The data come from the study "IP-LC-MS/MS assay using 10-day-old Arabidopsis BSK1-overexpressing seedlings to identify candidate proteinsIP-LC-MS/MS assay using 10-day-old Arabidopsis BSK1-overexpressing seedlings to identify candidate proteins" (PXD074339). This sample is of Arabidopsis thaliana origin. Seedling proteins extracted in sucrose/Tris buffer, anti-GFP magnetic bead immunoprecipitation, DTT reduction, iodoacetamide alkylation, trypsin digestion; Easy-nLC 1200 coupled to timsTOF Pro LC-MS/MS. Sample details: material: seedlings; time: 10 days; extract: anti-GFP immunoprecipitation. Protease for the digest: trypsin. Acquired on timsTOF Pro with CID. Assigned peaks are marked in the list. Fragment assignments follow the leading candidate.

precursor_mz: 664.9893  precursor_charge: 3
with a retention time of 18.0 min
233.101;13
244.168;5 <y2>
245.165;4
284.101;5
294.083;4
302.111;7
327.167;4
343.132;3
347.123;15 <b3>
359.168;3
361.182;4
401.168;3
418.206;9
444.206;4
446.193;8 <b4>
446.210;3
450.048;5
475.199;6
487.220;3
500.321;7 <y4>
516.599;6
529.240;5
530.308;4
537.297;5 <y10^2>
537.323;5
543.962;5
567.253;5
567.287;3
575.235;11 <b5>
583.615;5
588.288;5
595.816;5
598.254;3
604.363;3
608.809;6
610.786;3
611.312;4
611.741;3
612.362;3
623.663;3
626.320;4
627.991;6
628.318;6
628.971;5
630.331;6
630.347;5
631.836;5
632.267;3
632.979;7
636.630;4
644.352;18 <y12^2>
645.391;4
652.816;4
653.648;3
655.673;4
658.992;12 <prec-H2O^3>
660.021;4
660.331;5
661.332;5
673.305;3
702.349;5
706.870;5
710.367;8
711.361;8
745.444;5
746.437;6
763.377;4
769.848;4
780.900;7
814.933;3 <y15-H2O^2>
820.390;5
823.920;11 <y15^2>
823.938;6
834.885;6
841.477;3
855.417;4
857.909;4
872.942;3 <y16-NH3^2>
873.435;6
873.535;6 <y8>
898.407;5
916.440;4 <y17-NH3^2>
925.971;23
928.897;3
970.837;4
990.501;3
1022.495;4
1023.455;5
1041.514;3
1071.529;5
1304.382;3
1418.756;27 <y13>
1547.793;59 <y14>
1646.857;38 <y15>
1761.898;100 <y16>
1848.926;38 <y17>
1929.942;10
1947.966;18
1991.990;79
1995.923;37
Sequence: [+57.0215]-SSDVEMVDAEKSSAKQPK (medium, 70%) / SSD[+57.0215]VEMVDAEKSSAKQPK (very low, 15%)
The fragments leave the site open.